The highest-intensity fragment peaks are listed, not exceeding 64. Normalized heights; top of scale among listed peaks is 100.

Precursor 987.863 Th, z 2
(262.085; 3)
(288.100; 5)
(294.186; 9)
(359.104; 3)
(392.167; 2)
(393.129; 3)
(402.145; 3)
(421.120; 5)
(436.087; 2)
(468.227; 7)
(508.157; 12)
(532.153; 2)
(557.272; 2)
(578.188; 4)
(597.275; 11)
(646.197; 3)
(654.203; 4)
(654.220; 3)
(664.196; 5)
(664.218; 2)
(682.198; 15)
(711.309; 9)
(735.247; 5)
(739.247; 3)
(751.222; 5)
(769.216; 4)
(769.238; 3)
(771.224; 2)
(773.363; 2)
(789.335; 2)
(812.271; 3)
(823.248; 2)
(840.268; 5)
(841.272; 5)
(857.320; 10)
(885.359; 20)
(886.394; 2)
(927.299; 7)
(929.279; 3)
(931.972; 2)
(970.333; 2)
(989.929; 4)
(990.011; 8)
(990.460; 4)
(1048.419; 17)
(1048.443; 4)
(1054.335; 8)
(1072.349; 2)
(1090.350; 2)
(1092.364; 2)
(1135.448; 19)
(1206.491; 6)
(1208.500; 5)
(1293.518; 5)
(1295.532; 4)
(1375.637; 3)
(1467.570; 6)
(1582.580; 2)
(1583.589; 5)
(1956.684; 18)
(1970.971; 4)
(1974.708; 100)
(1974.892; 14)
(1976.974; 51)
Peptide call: SC[Propionamide]MDC[Propionamide]SASYC[Propionamide]NEC[Propionamide]FK
ID confidence: confident
Modifications: propionamide on C2, propionamide on C5, propionamide on C10 and propionamide on C13; Intensity explained: 60%; Backbone bonds with an ion: 12 of 14; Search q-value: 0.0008; Protein match: E3 ubiquitin-protein ligase TRIM36 (TRIM36, Q9NQ86); Location: 170-184; Organism: Homo sapiens; Measured neutral mass: 1973.711 Da; Order taken from the database: S1-C2, F14-K15
Annotated peaks: b2 at 262.085; y2 at 294.186; b3 at 393.129; internal C[Propionamide]MD at 421.120; y3 at 468.227; b4 at 508.157; y4 at 597.275; a5 at 654.203; b5-H2O at 664.196; b5 at 682.198; y5 at 711.309; b6-H2O at 751.222; b6 at 769.238; a7 at 812.271; b7 at 840.268; y13(2+) at 857.320; y6 at 885.359; b8 at 927.299; y7 at 1048.419; b9-H2O at 1072.349; b9 at 1090.350; y8 at 1135.448; y9 at 1206.491; y10 at 1293.518; y11 at 1467.570; y12 at 1582.580; prec at 1974.708

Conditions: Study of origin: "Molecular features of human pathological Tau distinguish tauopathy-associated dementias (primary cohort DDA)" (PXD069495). This one is from Homo sapiens. Recorded for this sample: material: cerebral cortex; clinical group: chronic traumatic encephalopathy; extract: sarkosyl-insoluble fraction. The proteins had been digested by trypsin. The mass spectrometer used for acquisition was timsTOF Pro.